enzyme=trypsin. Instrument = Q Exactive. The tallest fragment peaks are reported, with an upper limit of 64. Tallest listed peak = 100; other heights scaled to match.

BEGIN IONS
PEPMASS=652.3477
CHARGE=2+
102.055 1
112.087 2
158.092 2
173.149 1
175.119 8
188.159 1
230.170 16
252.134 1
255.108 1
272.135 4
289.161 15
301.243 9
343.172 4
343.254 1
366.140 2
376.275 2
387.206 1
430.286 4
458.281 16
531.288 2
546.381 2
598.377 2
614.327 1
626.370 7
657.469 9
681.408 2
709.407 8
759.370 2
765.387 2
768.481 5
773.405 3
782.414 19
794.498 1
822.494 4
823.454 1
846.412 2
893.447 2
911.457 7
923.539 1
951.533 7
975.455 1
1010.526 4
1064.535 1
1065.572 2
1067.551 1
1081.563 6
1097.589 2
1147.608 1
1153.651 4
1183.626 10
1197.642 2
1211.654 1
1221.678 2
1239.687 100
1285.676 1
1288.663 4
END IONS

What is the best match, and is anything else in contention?
[+229.1629]-VEPAM[+15.9949]IENR, probability 99%

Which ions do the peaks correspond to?
102.055: immonium E, 112.087: immonium R-NH3, 158.092: y1-NH3, 175.119: y1, 230.170: intact tag, 272.135: y2-NH3, 289.161: y2, 301.243: a1, 430.286: a2, 458.281: b2, 531.288: y4, 598.377: a4, 614.327: y5-CH4SO, 626.370: b4, 709.407: b5-CH4SO, 773.405: b5, 782.414: y7-CH4SO, 822.494: b6-CH4SO, 846.412: y7, 911.457: y8-CH4SO, 951.533: b7-CH4SO, 975.455: y8, 1065.572: b8-CH4SO